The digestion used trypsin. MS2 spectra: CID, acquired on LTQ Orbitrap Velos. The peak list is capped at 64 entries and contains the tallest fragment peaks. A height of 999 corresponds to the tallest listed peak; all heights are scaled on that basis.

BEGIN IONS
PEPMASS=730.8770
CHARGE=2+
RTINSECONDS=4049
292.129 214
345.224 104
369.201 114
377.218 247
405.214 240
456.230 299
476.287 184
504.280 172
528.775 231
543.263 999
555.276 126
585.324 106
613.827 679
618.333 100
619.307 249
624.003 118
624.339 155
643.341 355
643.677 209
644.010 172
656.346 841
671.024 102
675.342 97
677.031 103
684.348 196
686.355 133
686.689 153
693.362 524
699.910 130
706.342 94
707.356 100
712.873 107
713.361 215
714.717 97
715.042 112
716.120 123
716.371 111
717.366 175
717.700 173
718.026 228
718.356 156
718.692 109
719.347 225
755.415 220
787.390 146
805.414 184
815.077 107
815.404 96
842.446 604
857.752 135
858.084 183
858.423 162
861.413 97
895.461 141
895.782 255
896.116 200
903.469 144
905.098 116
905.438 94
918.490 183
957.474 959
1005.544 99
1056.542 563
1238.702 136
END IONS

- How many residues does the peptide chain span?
  It contains 14 residues.

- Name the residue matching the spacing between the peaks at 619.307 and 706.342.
  The gap amounts to 87.035; the matching residue is serine (S) at residue mass 87.032.

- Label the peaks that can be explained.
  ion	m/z
y3 +HRG	369.20
y4 +S	456.23
y5 +S	543.26
y6 +I	656.35
y7 +V	755.42
y8 +S	842.45
y9 +D	957.47
y10 +V	1056.54
y10++	528.78
y12++ +GL	613.83
b3 +AYG	292.13
b4 +L	405.21
b5 +V	504.28
b6 +D	619.31
b7 +S	706.34
b8 +V	805.41
b9 +I	918.49
b13++	693.36
y13-H2O++	686.36
b8-H2O	787.39
a4	377.22
a5	476.29

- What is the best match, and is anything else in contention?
  #1 AYGLVDSVISSHRG [0.99]

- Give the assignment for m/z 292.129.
  mz=292.129; ion=b3; description=the first 3 residues (AYG), charge 1+

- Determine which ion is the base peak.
  Ion: y5. m/z: 543.263. Corresponds to the last 5 residues (SSHRG), charge 1+.